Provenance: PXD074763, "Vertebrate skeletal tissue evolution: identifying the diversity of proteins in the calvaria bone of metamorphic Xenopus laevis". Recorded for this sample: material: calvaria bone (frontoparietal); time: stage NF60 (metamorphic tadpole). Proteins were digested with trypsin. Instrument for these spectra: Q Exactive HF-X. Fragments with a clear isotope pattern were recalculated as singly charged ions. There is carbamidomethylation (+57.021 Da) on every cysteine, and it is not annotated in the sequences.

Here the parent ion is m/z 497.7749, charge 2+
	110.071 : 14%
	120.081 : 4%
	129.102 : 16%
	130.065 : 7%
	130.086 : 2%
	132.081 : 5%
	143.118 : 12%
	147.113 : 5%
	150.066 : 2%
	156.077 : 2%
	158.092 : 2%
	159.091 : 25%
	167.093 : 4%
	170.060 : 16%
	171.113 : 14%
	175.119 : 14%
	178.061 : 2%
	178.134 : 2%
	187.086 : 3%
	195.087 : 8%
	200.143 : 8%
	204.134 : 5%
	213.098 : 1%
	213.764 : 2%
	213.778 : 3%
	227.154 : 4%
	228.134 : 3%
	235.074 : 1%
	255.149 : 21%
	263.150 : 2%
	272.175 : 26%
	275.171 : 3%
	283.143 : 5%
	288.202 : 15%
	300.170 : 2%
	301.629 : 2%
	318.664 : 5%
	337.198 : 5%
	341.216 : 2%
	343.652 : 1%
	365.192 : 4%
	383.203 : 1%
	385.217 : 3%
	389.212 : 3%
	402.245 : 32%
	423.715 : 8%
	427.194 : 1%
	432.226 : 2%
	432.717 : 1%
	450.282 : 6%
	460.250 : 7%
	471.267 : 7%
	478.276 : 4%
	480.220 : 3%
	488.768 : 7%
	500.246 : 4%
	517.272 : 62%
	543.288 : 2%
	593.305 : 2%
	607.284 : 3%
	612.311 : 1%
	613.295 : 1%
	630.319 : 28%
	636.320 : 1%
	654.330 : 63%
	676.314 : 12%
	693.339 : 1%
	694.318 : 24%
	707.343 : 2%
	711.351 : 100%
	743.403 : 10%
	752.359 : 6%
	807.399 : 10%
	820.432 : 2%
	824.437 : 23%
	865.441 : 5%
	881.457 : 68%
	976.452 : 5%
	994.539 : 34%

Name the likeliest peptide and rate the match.
1. LGLGHN(deam)NIR	99%

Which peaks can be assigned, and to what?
{"imm H": 110.071, "a(2)": 143.118, "y(1)-NH3": 158.092, "internal GH-CO": 167.093, "b(2)": 171.113, "y(1)": 175.119, "internal GH": 195.087, "internal NI": 228.134, "y(2)": 288.202, "b(4)": 341.216, "internal GLGH": 365.192, "y(3)-NH3": 385.217, "y(3)": 402.245, "y(8)-NH3²⁺": 432.717, "a(5)": 450.282, "b(5)": 478.276, "internal HN(deam)NI": 480.220, "parent-H2O²⁺": 488.768, "y(4)-NH3": 500.246, "y(4)": 517.272, "b(6)": 593.305, "y(5)": 654.330, "b(7)": 707.343, "y(6)": 711.351, "b(8)": 820.432, "y(7)": 824.437, "y(8)": 881.457, "parent": 994.539}

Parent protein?
Biglycan (bgn, Q9IB75), residues 258 to 266; it is shared, with other genes numbering 2.

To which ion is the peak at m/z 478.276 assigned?
m/z 478.276 is labelled b(5), which refers to the first 5 residues (LGLGH), charge 1+.